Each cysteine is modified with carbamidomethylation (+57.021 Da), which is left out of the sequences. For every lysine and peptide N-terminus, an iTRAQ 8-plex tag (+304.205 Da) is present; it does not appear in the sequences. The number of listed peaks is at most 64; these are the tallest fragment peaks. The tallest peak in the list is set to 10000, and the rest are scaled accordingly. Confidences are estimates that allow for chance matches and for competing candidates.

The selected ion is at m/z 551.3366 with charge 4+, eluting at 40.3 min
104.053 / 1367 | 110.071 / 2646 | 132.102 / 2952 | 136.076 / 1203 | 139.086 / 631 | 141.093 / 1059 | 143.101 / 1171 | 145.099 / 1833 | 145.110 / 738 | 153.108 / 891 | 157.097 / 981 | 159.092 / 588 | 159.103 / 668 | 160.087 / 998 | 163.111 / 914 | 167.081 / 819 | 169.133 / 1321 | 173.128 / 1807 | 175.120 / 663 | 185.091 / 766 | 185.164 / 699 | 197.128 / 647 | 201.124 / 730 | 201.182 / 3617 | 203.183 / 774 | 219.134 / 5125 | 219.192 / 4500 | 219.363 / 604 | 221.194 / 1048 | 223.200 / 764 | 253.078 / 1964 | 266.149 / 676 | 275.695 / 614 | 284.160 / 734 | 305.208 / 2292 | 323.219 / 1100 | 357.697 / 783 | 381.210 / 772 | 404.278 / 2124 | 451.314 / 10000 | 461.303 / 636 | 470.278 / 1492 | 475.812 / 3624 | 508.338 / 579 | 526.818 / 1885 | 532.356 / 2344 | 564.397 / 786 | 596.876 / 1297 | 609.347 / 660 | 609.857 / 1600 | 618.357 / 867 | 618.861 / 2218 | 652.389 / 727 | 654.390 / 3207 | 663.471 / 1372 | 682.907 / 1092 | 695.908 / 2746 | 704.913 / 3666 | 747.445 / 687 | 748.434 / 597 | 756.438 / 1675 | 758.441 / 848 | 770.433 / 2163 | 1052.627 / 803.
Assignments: 104.053: imm M; 275.695: y2 2+; 404.278: b1; 451.314: y1; 461.303: b2; 475.812: b4 2+; 532.356: b5 2+; 596.876: b6 2+; 654.390: b7 2+; 663.471: y3; 695.908: b8-H2O 2+; 704.913: b8 2+; 770.433: b9 2+
Candidate: VGGKLEDTMLVK
P(correct): 99%
Formula: C77[13C]21H172N23[15N]3O27S
Precursor error: -2.2 ppm
Cleavages seen: 10 of 11
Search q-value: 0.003
Source protein: T-complex protein 1 subunit epsilon (C7M84_020923, A0A3R7P4W6)
Residues: 215-226
Taxon: Penaeus vannamei
Stretches of unproven order: G3-K4

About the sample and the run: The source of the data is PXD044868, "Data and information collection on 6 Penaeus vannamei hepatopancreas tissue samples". The sample material stems from Penaeus vannamei. Experimental condition: material: hepatopancreas; treatment: white spot syndrome virus infection; time: 12 h post infection. Cleaved with trypsin. Run on Q Exactive HF.